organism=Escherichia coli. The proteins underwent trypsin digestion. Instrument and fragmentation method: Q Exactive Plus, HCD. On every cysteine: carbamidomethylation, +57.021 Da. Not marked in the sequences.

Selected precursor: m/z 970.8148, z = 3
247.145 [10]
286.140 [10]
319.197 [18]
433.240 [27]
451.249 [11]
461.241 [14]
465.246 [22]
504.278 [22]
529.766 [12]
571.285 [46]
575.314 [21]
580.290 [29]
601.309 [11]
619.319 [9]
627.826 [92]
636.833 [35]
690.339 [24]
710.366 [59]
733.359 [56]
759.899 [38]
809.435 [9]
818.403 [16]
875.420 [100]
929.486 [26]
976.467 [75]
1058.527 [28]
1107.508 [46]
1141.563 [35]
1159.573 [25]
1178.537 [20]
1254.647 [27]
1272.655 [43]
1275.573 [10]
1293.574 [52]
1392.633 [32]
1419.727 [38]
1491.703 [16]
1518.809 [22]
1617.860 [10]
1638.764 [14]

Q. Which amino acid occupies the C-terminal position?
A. K (lysine).

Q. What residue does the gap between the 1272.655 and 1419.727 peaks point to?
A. Observed 147.072, residue mass 147.068, matched to phenylalanine (F).

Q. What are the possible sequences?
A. [Gln->pyro-Glu]-QVHASINPVETLFVVDAMTGQDAANTAK - 99%

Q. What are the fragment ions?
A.
875.420  y9
627.826  b12-H2O++
976.467  y10
710.366  b13++
733.359  b7
1293.574  y13
1107.508  y11
571.285  b11-H2O++
1272.655  b12
759.899  b14++
1419.727  b13
636.833  b12++
1141.563  b11-H2O
1392.633  y14
580.290  b11++
1058.527  b10
433.240  y4
1254.647  b12-H2O
929.486  b9
1159.573  b11
690.339  y7
504.278  y5
465.246  b9++
575.314  y6
1178.537  y12
319.197  y3
818.403  y8
1491.703  y15
1638.764  y16
461.241  int(FVVD)
529.766  b10++
601.309  b6-H2O
1617.860  b15
247.145  int(FV)
286.140  int(VDA)
809.435  b15++
619.319  b6

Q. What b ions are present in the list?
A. b6, b7, b9, b10, b11, b12, b13, b14 and b15.

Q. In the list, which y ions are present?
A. y3, y4, y5, y6, y7, y8, y9, y10, y11, y12, y13, y14, y15 and y16.

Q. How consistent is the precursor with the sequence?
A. -0.1 ppm, based on a calculated m/z of 970.8149.